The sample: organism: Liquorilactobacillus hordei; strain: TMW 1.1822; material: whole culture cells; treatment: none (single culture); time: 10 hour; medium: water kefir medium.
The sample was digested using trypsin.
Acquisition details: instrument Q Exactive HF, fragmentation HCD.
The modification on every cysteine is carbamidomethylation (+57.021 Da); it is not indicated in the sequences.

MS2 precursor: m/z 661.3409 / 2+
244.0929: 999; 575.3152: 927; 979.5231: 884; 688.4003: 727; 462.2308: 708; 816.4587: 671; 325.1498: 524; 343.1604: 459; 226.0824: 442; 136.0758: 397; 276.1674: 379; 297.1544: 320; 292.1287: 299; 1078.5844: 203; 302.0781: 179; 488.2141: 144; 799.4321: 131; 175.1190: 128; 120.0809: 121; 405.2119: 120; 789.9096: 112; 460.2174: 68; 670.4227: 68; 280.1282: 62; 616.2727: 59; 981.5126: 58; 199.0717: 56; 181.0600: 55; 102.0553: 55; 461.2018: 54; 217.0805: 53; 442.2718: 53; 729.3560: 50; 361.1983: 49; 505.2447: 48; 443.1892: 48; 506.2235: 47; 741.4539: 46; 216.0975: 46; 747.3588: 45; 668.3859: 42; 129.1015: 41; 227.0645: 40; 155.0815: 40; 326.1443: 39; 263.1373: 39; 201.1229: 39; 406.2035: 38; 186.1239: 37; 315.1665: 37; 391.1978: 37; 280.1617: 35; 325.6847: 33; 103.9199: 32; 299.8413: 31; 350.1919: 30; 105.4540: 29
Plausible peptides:
  ENVYQIIGETR (99%)
Mods: none
Calculated mass: 1320.6674 Da
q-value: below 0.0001
From protein: tRNA N6-adenosine threonylcarbamoyltransferase (tsaD, A0A3Q8CJW0)
Location: 153-163
Species: Liquorilactobacillus hordei
Peaks accounted for: 102.0553 = a1+, 136.0758 = immonium Y, 175.1190 = y1+, 216.0975 = a2+, 226.0824 = b2-H2O+, 227.0645 = b2-NH3+, 244.0929 = b2+, 263.1373 = int VY, 276.1674 = y2+, 292.1287 = int YQ, 315.1665 = a3+, 325.1498 = b3-H2O+, 343.1604 = b3+, 391.1978 = int VYQ, 405.2119 = y3+, 462.2308 = y4+, 488.2141 = b4-H2O+, 505.2447 = int NVYQ, 506.2235 = b4+, 575.3152 = y5+, 616.2727 = b5-H2O+, 688.4003 = y6+, 729.3560 = b6-H2O+, 747.3588 = b6+, 799.4321 = y7-NH3+, 816.4587 = y7+, 979.5231 = y8+, 1078.5844 = y9+